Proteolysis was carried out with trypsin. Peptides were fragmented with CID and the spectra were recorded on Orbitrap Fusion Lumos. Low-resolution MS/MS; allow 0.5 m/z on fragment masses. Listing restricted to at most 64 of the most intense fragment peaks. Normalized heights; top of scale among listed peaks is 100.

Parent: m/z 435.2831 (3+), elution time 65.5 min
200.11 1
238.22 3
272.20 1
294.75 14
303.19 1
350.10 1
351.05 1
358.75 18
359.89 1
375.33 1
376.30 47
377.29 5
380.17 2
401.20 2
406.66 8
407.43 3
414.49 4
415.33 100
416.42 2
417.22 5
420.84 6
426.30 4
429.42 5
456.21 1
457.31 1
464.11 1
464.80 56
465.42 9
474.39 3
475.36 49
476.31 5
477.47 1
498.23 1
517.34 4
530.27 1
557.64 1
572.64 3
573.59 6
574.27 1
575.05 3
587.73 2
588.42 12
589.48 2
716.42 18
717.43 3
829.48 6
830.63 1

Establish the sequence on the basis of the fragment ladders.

With a charge of 3+, the precursor at m/z 435.2831 amounts to 1302.827 Da as a neutral molecule.

y series | from C-terminus | start H2O + H+ (19.018):
y1 376.30: +357.28 = K(+229.16)
y2 475.36: +99.06 = V
y3 588.42: +113.06 = L/I
Last y ion to MH+: 715.41 = maybe E + K(+229.16), after taking off the terminal +229.16; order not shown

From a start of one proton (1.007), the b ions read from the N-terminal end:
b1 377.29: +376.28 = F with the terminal +229.16
b2 474.39: +97.10 = P
b4 716.42: +242.03 = maybe E + L/I, or N + Q; order not shown
b5 829.48: +113.06 = L/I
MH+ minus water minus the last b ion: 456.34 = maybe K(+229.16) + V; order not shown

From these steps alone: [TMT6plex]-FP[242.03 Da]LVK[TMT6plex]. L = Leu or Ile.

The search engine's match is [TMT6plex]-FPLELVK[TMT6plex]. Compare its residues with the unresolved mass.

LE weighs 242.127, for the gap of 242.03.
The peptide's calculated mass is 1302.832 Da.

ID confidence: 0.99
Labelled peaks:
y_2(2+)	238.22
y_3(2+)	294.75
b_4(2+)	358.75
y_1	376.30
b_1	377.29
b_5(2+)	415.33
parent-18(3+)	429.42
b_6(2+) or y_6(2+)	464.80
b_2	474.39
y_2	475.36
y_2+i	476.31
y_3	588.42
y_3+i	589.48
b_4	716.42
b_5	829.48